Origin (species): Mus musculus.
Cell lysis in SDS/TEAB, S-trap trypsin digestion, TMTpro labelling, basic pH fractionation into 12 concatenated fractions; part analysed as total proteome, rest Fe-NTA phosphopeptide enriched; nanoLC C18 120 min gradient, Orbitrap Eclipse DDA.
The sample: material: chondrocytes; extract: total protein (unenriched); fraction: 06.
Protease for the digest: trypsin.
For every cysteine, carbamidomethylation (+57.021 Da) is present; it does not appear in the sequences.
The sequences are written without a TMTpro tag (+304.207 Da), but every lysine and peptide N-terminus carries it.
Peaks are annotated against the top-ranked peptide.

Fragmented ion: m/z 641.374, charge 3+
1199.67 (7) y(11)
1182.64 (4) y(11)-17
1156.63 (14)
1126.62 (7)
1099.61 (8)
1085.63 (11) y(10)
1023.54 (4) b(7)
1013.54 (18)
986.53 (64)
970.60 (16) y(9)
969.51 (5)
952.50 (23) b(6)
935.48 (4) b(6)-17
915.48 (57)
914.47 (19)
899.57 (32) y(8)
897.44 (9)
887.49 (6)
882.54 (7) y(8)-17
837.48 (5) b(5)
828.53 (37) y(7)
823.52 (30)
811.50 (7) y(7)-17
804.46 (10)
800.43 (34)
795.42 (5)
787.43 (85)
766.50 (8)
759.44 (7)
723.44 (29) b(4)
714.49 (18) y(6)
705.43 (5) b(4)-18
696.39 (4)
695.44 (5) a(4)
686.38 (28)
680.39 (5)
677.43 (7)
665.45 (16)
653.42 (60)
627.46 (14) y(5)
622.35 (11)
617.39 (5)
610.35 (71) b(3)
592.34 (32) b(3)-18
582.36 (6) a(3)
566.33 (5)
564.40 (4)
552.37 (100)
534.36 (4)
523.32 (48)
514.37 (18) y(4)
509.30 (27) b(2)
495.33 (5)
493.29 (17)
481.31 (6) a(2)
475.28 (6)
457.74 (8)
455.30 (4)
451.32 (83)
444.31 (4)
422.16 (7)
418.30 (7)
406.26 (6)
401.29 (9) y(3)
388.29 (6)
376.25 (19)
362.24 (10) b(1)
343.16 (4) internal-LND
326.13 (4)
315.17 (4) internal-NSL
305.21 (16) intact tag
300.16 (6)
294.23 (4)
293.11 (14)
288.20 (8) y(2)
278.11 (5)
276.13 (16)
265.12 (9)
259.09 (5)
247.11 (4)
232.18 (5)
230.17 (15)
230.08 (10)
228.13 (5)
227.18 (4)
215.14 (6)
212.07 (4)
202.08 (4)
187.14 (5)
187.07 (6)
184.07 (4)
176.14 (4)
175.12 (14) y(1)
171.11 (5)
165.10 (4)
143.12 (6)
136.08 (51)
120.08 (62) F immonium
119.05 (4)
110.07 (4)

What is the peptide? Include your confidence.
GFTLNDAANSLLIIR
Certainty: 99%

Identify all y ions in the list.
y1, y2, y3, y4, y5, y6, y7, y8, y9, y10 and y11.

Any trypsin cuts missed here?
No missed cleavages.

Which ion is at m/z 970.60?
The peak at m/z 970.60 belongs to y(9), i.e. the last 9 residues (AANSLLIIR), charge 1+.